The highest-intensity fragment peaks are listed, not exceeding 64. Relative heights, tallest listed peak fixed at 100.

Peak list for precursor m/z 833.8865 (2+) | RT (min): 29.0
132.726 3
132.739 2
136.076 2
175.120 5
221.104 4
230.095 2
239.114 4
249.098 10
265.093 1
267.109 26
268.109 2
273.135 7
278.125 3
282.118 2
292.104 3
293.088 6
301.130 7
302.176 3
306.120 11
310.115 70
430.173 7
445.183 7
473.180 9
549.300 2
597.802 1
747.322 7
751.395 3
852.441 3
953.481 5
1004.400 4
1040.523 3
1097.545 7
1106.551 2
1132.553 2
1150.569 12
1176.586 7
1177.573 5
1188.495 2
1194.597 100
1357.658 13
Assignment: (carb)-EHYPGSTTTTTATTR (90%)
Mods: carbamylation on the N-terminus | Precursor mass error: -0.6 ppm | Matched intensity: 69% | Neutral mass: 1665.758 Da | Order not shown by the fragments: E1-H2, S6-T7, T11-T14
Interpreted peaks: [(175.120, "y1"), (549.300, "y5"), (751.395, "y7"), (852.441, "y8"), (1040.523, "y10"), (1097.545, "y11"), (1194.597, "y12"), (597.802, "y12++"), (1357.658, "y13"), (310.115, "b2"), (473.180, "b3"), (1176.586, "y12-H2O"), (1177.573, "y12-NH3"), (292.104, "b2-H2O"), (282.118, "a2"), (445.183, "a3"), (273.135, "internal-HY-CO"), (301.130, "internal-HY"), (136.076, "Y immonium")]

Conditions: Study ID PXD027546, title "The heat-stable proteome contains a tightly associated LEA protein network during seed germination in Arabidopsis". Taxon: Arabidopsis thaliana. The study follows Arabidopsis seed germination over 72 hours, from dry seed through 24, 36, 48, 60 and 72 hours after imbibition. It focuses on the heat-stable proteome, including late embryogenesis abundant proteins, alongside primary metabolites. Three biological replicates per time point were used for proteomics. Heat-stable protein fraction (95 °C, 10 min); filter-aided urea digestion with trypsin/Lys-C; C18 desalting; nanoLC on a PepMap C18 25 cm column with a 120 min gradient; Q Exactive HF, data-dependent top-10 positive-mode acquisition. Sample details: strain: Col-0; genotype: wild type; extract: heat-stable protein fraction. Proteolysis: trypsin. The instrument was Q Exactive HF, and the fragmentation method was HCD.